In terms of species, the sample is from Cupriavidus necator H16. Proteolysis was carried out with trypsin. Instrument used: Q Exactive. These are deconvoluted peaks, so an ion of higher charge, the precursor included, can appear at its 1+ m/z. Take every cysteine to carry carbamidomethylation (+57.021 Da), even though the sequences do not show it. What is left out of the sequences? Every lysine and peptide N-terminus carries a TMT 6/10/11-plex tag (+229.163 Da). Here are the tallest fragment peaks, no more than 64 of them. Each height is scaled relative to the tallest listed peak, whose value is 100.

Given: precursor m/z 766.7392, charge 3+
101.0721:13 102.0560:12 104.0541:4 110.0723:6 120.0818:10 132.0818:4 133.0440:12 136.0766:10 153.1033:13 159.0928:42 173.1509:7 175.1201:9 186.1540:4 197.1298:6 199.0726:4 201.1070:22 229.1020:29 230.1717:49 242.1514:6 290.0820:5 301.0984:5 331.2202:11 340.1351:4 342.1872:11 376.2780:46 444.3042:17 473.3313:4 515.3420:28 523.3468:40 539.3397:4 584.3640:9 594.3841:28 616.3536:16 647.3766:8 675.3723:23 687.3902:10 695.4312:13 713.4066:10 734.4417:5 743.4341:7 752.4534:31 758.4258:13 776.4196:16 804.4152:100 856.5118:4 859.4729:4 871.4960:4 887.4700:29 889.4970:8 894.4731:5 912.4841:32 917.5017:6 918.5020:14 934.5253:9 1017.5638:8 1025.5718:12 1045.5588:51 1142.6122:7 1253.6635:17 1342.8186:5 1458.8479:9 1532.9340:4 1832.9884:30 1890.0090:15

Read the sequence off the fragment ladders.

With m/z 766.7392 and charge 3+, the precursor has a neutral mass of 2297.196 Da.

Reading the y ions from the C-terminus, with water plus a proton (19.018) as the start:
y1 376.2780: +357.2602 = K(+229.16)
y2 523.3468: +147.0688 = F
y3 594.3841: +71.0373 = A
y4 695.4312: +101.0471 = T
y5 752.4534: +57.0222 = G
y6 912.4841: +160.0307 = C(+57.02)
y7 1025.5718: +113.0877 = L/I
y9 1253.6635: +228.0917 = maybe D + L/I, or E + V, or M + P, or N + N; order not shown
MH+ minus the last y ion: 1044.54 = a stretch of undetermined residues

b series, reading in from the N-terminus, initial value a proton (1.007):
b1 331.2202: +330.2129 = T with the terminal +229.16
b2 444.3042: +113.0840 = L/I
b3 515.3420: +71.0378 = A
b4 675.3723: +160.0303 = C(+57.02)
b5 804.4152: +129.0429 = E
b6 917.5017: +113.0865 = L/I
b7 1045.5588: +128.0571 = Q
b8 1142.6122: +97.0534 = P

b 1142.6122 plus y 1025.5718 differs from the neutral mass plus two protons by 131.03 = M

The assignment is TIACEIQPMLCGTAFK, and calculation gives its mass as 2297.199 Da. The ladders do not distinguish L from I.

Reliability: 0.99
Marked peaks:
101.0721	Q immonium
102.0560	E immonium
104.0541	M immonium
120.0818	F immonium
133.0440	C(cam) immonium
201.1070	internal PM-CO
229.1020	internal PM
230.1717	whole tag
242.1514	internal IQ
290.0820	internal CE
331.2202	b1
342.1872	internal PML
376.2780	y1
444.3042	b2
515.3420	b3
523.3468	y2
594.3841	y3
647.3766	a4
675.3723	b4
695.4312	y4
734.4417	y5-H2O
752.4534	y5
776.4196	a5
804.4152	b5
894.4731	y6-H2O
912.4841	y6
917.5017	b6
1017.5638	a7
1025.5718	y7
1045.5588	b7
1142.6122	b8
1253.6635	y9